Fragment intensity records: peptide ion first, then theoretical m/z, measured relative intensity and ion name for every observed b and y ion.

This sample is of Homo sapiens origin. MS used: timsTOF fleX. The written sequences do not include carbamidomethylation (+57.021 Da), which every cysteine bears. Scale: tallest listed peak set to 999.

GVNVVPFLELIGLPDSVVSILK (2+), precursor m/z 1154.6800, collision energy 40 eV
260.197 384 (y2)
370.208 768 (b4)
469.277 973 (b5)
713.398 653 (b7)
826.482 192 (b8)
957.562 128 (y9)
1068.609 474 (b10)
1070.646 448 (y10)
1127.667 640 (y11)
1181.693 640 (b11)
1240.751 999 (y12)
1351.798 154 (b13)

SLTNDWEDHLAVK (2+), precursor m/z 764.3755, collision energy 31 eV
246.181 390 (y2)
302.171 999 (b3)
317.218 218 (y3)
430.302 581 (y4)
531.241 790 (b5)
567.361 563 (y5)
682.388 554 (y6)
717.320 736 (b6)
811.431 400 (y7)
846.363 372 (b7)
961.390 681 (b8)
997.510 581 (y8)
1098.449 82 (b9)
1112.537 372 (y9)
1211.533 245 (b10)
1226.580 463 (y10)
1282.570 645 (b11)
1327.628 109 (y11)
1381.638 490 (b12)

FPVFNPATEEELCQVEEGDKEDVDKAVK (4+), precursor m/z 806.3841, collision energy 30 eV
344.197 690 (b3)
445.313 636 (y4)
605.308 463 (b5)
659.409 890 (y6)
666.836 827 (y12^2)
702.361 472 (b6)
731.357 736 (y13^2)
773.398 608 (b7)
774.436 409 (y7)
780.891 400 (y14^2)
844.921 618 (y15^2)
874.446 772 (b8)
924.936 572 (y16^2)
981.478 999 (y17^2)
1003.488 418 (b9)
1031.573 281 (y9)
1045.999 663 (y18^2)
1110.521 781 (y19^2)
1175.042 454 (y20^2)
1225.566 618 (y21^2)
1261.573 354 (b11)
1332.664 472 (y12)
1534.688 363 (b13)